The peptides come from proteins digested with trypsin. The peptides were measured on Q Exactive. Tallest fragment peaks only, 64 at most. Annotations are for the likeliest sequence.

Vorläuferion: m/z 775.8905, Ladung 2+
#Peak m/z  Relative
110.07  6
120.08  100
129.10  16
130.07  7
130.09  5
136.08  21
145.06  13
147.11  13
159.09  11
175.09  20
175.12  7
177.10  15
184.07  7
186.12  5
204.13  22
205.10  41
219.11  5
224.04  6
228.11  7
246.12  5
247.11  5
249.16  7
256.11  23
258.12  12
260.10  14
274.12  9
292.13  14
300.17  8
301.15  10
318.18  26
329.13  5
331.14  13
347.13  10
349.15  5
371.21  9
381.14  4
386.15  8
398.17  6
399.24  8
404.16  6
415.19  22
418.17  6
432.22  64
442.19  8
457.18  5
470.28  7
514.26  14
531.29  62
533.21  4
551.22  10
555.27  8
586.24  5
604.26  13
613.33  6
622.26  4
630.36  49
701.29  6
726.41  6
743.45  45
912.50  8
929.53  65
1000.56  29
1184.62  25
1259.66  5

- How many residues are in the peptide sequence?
  14 residues.

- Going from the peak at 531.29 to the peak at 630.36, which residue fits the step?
  The interval measures 99.07 and matches valine (V), residue mass 99.07.

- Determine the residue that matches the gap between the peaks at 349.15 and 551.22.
  gap=202.07; residue=tryptophan (W) with oxidation; residue mass=202.07

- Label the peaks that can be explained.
  y1+ +K at 147.11 | y2+ +G at 204.13 | y3+ +N at 318.18 | y4+ +N at 432.22 | y5+ +V at 531.29 | y6+ +V at 630.36 | y7+ +L at 743.45 | y8+ +W at 929.53 | y9+ +A at 1000.56 | y11+ +GW(+15.99) at 1259.66 | b2+ +FG at 205.10 | b3+ +S at 292.13 | b4+ +G at 349.15 | b5+ +W(+15.99) at 551.22 | b6+ +A at 622.26 | y1-H2O+ at 129.10 | y1-NH3+ at 130.09 | y2-H2O+ at 186.12 | y3-NH3+ at 301.15 | y4-NH3+ at 415.19 | y5-NH3+ at 514.26 | y6-NH3+ at 613.33 | y7-NH3+ at 726.41 | y8-NH3+ at 912.50 | b3-H2O+ at 274.12 | b4-H2O+ at 331.14 | b5-H2O+ at 533.21 | b6-H2O+ at 604.26 | a2+ at 177.10 | GS internal at 145.06 | AW internal at 258.12 | GW(+15.99) internal at 260.10 | WL internal at 300.17 | SGW(+15.99)-H2O internal at 329.13 | SGW(+15.99) internal at 347.13 | AWL internal at 371.21 | WLV internal at 399.24 | GSGW(+15.99) internal at 404.16 | SGW(+15.99)A internal at 418.17 | AWLV internal at 470.28 | imm(F) at 120.08 | imm(W) at 159.09

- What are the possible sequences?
  FGSGW(+15.99)AWLVVNNGK
Certainty: highly likely

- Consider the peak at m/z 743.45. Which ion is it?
  m/z 743.45 represents y7+, namely the last 7 residues (LVVNNGK), charge 1+.